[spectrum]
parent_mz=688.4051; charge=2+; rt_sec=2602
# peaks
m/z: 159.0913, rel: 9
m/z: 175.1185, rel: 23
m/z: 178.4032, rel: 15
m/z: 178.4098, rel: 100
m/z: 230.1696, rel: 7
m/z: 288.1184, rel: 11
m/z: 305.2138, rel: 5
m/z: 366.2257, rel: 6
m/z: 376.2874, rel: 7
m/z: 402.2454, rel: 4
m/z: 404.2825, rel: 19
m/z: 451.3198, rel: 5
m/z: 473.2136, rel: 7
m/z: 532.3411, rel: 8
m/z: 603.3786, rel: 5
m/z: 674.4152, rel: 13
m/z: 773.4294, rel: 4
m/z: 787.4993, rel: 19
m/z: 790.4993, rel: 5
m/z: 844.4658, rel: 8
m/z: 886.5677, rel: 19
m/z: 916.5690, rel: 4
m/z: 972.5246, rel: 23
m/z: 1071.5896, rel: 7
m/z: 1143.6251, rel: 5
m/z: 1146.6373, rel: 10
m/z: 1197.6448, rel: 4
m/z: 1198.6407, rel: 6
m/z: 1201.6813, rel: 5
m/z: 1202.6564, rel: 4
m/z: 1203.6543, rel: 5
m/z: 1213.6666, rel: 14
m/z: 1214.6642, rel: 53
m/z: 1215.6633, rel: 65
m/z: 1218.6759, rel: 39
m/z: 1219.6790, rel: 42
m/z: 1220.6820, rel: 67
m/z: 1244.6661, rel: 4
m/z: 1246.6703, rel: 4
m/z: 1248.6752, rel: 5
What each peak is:
y1	175.12
y6	773.43
y7	844.47
y8	972.52
b1	404.28
b2	532.34
b3	603.38
b4	674.42
b5	787.50
b6	886.57
b8	1201.68
y3-17	473.21
a1	376.29
imm(W)	159.09
cleaved tag	305.21
Best hit: [+304.2071]-VQAALVWER
Match confidence: high
Close rivals: -
Mods: a TMTpro tag on the N-terminus; Theoretical neutral mass: 1374.7944 Da; Error: +0.9 ppm; Bonds covered: 7 of 8; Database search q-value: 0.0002; Taxon: Homo sapiens; Precursor neutral mass: 1374.796 Da

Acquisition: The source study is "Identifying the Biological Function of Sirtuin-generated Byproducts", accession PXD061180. Sample source (organism): Homo sapiens. The sample: strain: HCT116; material: cell lysate; extract: soluble fraction after 48-58 °C heat gradient; multiplexed treatments: water control, O-acetyl-ADP-ribose, ADP-ribose, nicotinamide, NAD, AMP (1 mM each). The peptides result from digestion with trypsin. Spectra were acquired by HCD fragmentation; the instrument was Orbitrap Fusion Lumos.